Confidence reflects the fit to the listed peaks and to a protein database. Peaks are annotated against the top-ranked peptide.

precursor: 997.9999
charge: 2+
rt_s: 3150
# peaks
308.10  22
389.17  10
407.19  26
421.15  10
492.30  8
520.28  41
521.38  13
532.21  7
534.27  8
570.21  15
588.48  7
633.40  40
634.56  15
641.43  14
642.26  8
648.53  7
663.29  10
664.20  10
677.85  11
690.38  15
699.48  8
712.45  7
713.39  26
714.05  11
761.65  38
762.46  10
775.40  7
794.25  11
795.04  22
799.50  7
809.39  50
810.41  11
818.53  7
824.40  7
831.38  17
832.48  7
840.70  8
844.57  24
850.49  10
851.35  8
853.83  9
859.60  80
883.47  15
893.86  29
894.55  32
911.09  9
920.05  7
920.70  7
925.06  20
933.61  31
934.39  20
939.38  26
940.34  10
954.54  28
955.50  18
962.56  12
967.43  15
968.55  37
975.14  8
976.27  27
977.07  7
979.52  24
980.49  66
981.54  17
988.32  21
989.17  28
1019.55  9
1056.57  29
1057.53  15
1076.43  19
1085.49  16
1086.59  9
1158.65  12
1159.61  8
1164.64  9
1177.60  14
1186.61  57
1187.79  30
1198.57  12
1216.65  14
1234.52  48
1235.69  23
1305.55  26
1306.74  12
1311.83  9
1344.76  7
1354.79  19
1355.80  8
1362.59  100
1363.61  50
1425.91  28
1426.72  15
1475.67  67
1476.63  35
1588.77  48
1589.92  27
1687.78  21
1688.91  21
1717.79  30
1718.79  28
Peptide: unknown
Measured neutral mass: 1993.985 Da

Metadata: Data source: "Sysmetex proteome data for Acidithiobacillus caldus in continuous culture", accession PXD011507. Organism of origin: Acidithiobacillus caldus. Sample details: strain: DSM 8584; genome: GCF_000175575.2; setting: axenic continuous culture, 38 °C; medium: Mackintosh basal salt medium with 5 mM potassium tetrathionate, pH 2.0. Protein cleavage by trypsin. Spectra were acquired by CID fragmentation; the instrument was LTQ Orbitrap Elite. The fragment scans are low resolution (about ±0.5 m/z).